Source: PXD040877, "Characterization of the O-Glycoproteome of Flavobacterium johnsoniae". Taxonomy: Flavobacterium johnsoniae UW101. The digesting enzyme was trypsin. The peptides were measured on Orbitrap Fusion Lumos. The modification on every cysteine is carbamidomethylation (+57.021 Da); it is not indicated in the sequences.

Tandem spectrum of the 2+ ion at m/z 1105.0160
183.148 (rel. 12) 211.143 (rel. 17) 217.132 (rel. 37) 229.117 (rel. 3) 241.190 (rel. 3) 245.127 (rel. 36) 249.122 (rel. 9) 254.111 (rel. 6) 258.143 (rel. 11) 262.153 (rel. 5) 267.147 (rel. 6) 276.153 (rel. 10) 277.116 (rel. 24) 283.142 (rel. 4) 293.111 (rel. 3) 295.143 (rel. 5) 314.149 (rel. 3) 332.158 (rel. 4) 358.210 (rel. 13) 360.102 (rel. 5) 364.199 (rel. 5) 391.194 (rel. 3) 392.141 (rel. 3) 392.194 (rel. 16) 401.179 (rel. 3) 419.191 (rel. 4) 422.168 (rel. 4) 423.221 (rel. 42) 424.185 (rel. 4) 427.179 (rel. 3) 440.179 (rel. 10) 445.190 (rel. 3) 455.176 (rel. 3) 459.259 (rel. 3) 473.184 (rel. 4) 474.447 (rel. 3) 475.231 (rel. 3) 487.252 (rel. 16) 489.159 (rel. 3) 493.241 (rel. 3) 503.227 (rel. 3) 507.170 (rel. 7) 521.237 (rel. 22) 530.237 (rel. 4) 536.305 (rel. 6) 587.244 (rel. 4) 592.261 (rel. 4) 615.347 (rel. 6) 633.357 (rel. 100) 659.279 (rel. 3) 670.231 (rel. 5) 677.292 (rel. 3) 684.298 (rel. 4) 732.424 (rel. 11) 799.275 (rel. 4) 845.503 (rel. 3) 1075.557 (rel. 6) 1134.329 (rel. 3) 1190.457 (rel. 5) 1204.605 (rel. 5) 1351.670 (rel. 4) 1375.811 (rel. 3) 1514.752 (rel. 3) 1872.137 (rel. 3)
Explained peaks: 276.153: y2, 423.221: y3, 536.305: y4, 633.357: y5, 732.424: y6, 845.503: y7, 1075.557: y9, 1204.605: y10, 1351.670: y11, 419.191: b4, 258.143: y2-H2O, 615.347: y5-H2O, 254.111: b3-H2O, 401.179: b4-H2O, 677.292: b6-H2O, 391.194: a4, 314.149: int(SPF-H2O), 332.158: int(SPF), 358.210: int(PIF), 360.102: int(EDD), 392.141: int(FED), 392.194: int(PFF), 422.168: int(FEY-H2O), 424.185: int(FFE), 440.179: int(FEY), 473.184: int(EDDI), 487.252: int(PIFE), 507.170: int(FEDD), 521.237: int(PFFE), 587.244: int(FFEY), 684.298: int(PFFEY)
Best match: SSPFFEYFEDDIVPIFEK
Certainty: very strong, 99%
Not ruled out: nothing close
PTMs: none
Formula: C107H145N19O32
Calculated monoisotopic mass: 2208.0303 Da
Precursor mass error: -5.8 ppm
Cleavages seen: 10 of 17
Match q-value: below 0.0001
From protein: WbqC-like protein family protein (Fjoh_0207, A5FNG8)
Residues whose order the peaks leave open: S1-F4, F5-Y7, E17-K18